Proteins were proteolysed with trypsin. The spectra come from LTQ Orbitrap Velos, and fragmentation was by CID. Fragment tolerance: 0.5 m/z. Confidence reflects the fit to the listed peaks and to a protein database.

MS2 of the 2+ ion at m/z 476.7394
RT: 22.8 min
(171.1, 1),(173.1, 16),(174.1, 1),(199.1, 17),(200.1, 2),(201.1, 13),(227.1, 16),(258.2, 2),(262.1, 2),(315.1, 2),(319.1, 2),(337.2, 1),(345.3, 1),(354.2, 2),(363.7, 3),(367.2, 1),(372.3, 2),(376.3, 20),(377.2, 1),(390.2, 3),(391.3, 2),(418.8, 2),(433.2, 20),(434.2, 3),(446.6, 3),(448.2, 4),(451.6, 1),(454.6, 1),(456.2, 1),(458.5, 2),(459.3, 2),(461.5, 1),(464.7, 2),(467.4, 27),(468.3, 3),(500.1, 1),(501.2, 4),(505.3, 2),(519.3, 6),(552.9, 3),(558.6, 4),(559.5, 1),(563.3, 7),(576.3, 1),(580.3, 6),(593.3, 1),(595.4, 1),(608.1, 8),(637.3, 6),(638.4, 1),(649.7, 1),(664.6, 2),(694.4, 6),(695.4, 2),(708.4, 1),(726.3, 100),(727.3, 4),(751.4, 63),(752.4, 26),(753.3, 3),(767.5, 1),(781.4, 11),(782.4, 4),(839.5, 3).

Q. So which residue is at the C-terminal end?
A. R, that is, arginine.

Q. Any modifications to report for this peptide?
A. No.

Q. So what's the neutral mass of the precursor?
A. That works out to 951.464 Da: (m/z − 1.00728) × 2.

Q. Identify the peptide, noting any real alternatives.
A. IIYDSEGR (90%)

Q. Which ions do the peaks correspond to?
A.
* 199.1 = a2
* 227.1 = b2
* 363.7 = y6^2
* 372.3 = b3-H2O
* 390.2 = b3
* 448.2 = y4
* 505.3 = b4
* 563.3 = y5
* 726.3 = y6
* 727.3 = y6 iso1
* 839.5 = y7

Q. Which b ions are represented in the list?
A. b2, b3 and b4.

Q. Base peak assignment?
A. You are looking at y6 at m/z 726.3, which corresponds to the last 6 residues (YDSEGR), charge 1+.

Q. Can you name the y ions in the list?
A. y4, y5, y6 and y7.